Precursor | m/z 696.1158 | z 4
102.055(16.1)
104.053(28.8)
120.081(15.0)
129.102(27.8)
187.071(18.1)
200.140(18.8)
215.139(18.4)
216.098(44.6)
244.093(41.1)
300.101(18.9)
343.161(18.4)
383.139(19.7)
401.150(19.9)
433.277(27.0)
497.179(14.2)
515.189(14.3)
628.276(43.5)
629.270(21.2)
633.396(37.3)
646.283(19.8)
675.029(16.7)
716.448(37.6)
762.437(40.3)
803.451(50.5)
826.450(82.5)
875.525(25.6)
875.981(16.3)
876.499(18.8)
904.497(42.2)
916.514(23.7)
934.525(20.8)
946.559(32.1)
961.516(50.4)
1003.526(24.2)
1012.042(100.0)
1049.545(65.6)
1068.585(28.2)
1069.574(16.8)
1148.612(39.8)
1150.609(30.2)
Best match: EGMTNLITNGVSFDKEVALETVTGKK, 0.90
Calculated monoisotopic mass: 2780.4266 Da
Explained intensity: 65%
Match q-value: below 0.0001
Source protein: histidine kinase (Celly_3194, F0REJ6)
Residues: 74-99
Precursor neutral mass: 2780.434 Da
Fragment assignments: 1012.042 = y19(2+) | 826.450 = y15(2+) | 961.516 = y18(2+) | 216.098 = internal-TN | 628.276 = b6-H2O | 904.497 = y17(2+) | 762.437 = y7 | 633.396 = y6 | 946.559 = y9 | 104.053 = immonium M | 1068.585 = y20(2+) | 129.102 = y1-H2O | 433.277 = y4 | 875.525 = y8 | 1003.526 = y19-NH3(2+) | 401.150 = b4-H2O | 646.283 = b6 | 300.101 = b3-H2O | 215.139 = internal-IT | 187.071 = b2 | 675.029 = y19(3+) | 875.981 = y16(2+) | 102.055 = a1 | 120.081 = immonium F | 515.189 = b5-H2O

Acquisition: The study's record names Cellulophaga lytica and Pseudosulfitobacter pseudonitzschiae. Sample details: material: cells from agar colonies; medium: RMAR agar (1.2% agar). Proteins were subjected to digestion with trypsin. Mass spectrometer Orbitrap Exploris 480, fragmentation HCD.